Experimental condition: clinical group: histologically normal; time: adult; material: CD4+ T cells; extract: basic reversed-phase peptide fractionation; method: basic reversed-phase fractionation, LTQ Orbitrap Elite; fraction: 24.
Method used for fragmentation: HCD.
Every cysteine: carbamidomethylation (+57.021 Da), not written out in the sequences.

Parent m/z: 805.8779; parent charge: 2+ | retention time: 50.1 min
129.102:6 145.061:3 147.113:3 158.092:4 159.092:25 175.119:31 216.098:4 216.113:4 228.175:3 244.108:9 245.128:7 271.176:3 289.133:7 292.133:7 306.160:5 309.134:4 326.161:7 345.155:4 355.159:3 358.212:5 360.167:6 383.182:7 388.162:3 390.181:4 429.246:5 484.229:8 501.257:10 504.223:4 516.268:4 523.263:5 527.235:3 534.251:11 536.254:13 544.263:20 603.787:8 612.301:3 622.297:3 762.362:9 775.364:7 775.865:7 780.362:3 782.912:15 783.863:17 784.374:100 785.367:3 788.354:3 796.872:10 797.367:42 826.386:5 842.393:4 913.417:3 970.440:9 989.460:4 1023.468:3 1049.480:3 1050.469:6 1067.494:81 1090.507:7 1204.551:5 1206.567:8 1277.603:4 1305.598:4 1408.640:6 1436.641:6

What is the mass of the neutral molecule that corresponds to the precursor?
Neutral mass = 2 × (m/z − 1.00728) = 1609.741 Da.

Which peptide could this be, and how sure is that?
[Carbamyl]-TGWRPGSGFTNTMR (prob. 0.99)

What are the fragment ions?
175.119 = y1+, 306.160 = y2+, 622.297 = y5+, 826.386 = y7+, 913.417 = y8+, 970.440 = y9+, 1067.494 = y10+, 534.251 = y10++, 612.301 = y11++, 145.061 = b1+, 388.162 = b3+, 544.263 = b4+, 785.367 = b7+, 842.393 = b8+, 989.460 = b9+, 1090.507 = b10+, 1204.551 = b11+, 1305.598 = b12+, 1436.641 = b13+, 158.092 = y1-NH3+, 289.133 = y2-NH3+, 390.181 = y3-NH3+, 504.223 = y4-NH3+, 1049.480 = y10-H2O+, 1050.469 = y10-NH3+, 1206.567 = y11-NH3+, 603.787 = y11-NH3++, 527.235 = b4-NH3+, 360.167 = a3+, 516.268 = a4+, 1277.603 = a12+, 1408.640 = a13+, 796.872 = precursor-H2O++, 797.367 = precursor-NH3++, 216.098 = internal TN, 216.113 = internal GW-CO, 244.108 = internal GW, 159.092 = imm(W)

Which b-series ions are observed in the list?
b1, b3, b4, b7, b8, b9, b10, b11, b12 and b13.

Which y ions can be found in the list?
y1, y2, y5, y7, y8, y9, y10 and y11.

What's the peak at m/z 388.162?
At m/z 388.162 the ion is b3+, which denotes the first 3 residues (TGW), charge 1+.

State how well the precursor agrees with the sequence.
The calculated m/z is 805.8783, so the error is -0.4 ppm.